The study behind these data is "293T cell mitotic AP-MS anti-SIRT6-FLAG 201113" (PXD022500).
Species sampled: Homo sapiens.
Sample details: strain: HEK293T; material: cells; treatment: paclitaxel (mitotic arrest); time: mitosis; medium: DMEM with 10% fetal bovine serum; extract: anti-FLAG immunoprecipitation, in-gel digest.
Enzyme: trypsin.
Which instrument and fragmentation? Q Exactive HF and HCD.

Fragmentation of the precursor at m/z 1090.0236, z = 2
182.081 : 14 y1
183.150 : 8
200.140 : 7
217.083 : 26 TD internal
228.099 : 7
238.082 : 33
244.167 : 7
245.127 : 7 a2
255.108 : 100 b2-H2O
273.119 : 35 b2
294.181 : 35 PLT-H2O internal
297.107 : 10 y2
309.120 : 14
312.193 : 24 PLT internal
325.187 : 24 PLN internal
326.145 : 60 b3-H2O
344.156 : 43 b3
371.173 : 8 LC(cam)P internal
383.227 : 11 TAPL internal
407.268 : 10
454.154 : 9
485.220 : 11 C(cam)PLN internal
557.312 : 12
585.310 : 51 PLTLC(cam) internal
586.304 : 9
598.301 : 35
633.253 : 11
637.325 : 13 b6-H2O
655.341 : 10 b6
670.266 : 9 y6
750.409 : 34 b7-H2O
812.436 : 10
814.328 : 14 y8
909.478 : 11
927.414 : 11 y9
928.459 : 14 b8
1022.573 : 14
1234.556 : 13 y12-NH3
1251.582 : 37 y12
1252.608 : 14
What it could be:
1) (cam)-NTAPLTLC(cam)PLNIGSQGSTDY: 40%
Precursor neutral mass: 2178.033 Da